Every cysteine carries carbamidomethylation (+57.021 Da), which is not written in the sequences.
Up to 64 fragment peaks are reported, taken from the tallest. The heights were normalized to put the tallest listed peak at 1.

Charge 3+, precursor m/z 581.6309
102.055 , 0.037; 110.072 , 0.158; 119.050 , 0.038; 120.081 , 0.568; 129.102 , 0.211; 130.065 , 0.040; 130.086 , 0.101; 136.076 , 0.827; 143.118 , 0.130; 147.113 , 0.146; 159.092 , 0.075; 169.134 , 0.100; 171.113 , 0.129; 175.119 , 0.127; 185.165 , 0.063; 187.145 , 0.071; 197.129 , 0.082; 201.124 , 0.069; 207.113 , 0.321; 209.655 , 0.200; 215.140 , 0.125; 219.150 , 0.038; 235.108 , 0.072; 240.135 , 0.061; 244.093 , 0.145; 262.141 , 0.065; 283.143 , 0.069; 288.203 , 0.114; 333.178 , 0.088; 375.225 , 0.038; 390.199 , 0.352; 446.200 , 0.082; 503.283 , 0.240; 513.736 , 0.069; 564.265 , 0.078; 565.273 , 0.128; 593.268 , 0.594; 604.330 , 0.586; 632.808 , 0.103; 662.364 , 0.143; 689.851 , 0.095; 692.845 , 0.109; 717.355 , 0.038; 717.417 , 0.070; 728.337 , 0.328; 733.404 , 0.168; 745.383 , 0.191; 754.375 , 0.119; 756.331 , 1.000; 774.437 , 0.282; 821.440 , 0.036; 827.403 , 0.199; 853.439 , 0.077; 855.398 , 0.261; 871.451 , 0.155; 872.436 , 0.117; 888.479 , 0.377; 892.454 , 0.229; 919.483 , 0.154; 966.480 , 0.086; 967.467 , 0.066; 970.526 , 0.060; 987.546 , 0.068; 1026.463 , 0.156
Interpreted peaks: 147.113 y1; 333.178 y3; 390.199 y4; 503.283 y5; 604.330 y6; 717.417 y7; 774.437 y8; 888.479 y9; 987.546 y10; 446.200 b4; 593.268 b5; 756.331 b6; 855.398 b7; 1026.463 b9; 513.736 b9^2; 129.102 y1-H2O; 130.086 y1-NH3; 871.451 y9-NH3; 970.526 y10-NH3; 565.273 a5; 728.337 a6; 827.403 a7; 143.118 int. GL-CO; 171.113 int. GL; 187.145 int. LT-CO; 197.129 int. LT-H2O; 207.113 int. SF-CO; 215.140 int. LT; 235.108 int. SF; 244.093 int. GGQ[Deamidated]; 120.081 imm F; 136.076 imm Y
Proposed peptide: DRSSFYVNGLTLGGQ[Deamidated]K (confident, 99%)
Modifications: deamidation on Q15
Mass error: +4.2 ppm
Matched intensity: 72%
From protein: Profilin-1 (PFN1, P07737)

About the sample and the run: Source species: Homo sapiens. Conditions of this sample: material: stimulated saliva; extract: LysC and trypsin digest; method: nano-LC C18 reversed phase, Q Exactive HF, top12 DDA HCD. The proteins underwent trypsin digestion. The data were collected using HCD fragmentation.